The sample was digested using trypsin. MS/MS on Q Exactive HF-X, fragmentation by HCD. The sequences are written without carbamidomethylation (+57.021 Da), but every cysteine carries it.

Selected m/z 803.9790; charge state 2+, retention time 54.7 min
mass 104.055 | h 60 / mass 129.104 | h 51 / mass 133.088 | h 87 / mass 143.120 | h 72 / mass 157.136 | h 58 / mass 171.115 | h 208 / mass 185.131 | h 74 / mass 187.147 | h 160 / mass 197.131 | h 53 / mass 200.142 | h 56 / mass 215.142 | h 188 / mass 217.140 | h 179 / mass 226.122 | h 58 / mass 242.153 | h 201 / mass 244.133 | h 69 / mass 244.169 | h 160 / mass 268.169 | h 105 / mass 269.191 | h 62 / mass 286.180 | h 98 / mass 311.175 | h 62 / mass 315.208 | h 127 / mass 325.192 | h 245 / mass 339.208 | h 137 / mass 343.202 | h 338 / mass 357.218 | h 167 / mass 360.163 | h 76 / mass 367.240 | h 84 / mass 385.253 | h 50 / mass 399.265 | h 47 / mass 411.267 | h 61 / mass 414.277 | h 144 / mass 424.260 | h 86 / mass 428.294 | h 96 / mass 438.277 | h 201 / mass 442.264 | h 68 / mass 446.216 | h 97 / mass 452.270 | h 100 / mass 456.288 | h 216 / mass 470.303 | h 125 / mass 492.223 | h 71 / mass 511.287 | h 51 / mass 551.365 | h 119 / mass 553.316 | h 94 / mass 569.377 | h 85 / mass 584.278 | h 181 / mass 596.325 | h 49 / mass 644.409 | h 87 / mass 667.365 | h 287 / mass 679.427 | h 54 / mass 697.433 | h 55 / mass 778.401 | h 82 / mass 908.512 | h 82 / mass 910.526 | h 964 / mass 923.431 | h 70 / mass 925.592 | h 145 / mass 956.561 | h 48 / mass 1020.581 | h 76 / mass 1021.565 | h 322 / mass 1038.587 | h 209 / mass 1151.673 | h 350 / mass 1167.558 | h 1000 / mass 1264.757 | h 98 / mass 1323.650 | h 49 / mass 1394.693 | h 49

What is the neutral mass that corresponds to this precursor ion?
1605.943 Da, from (m/z − 1.00728) × 2.

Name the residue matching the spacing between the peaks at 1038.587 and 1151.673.
The observed gap, 113.086, agrees with the residue mass of leucine or isoleucine (L/I), 113.084.

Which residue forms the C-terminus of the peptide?
It is lysine (K).

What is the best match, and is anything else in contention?
VAATLLQPFLTHAPK (99%)

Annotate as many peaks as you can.
244.17 -> y2 +PK, 315.21 -> y3 +A, 452.27 -> y4 +H, 553.32 -> y5 +T, 910.53 -> y8 +PFL, 1038.59 -> y9 +Q, 1151.67 -> y10 +L, 1264.76 -> y11 +L, 171.12 -> b2 +VA, 242.15 -> b3 +A, 343.20 -> b4 +T, 456.29 -> b5 +L, 569.38 -> b6 +L, 697.43 -> b7 +Q, 129.10 -> y1-H2O, 1020.58 -> y9-H2O, 1021.57 -> y9-NH3, 511.29 -> y9-NH3^2, 325.19 -> b4-H2O, 438.28 -> b5-H2O, 551.37 -> b6-H2O, 679.43 -> b7-H2O, 143.12 -> a2, 428.29 -> a5, 187.15 -> int TL-CO, 197.13 -> int TL-H2O, 215.14 -> int TL, 226.12 -> int QP, 244.13 -> int AAT, 268.17 -> int ATL-H2O, 286.18 -> int ATL, 339.21 -> int LQP, 357.22 -> int AATL, 399.27 -> int ATLL, 596.33 -> int PFLTH, 667.37 -> int PFLTHA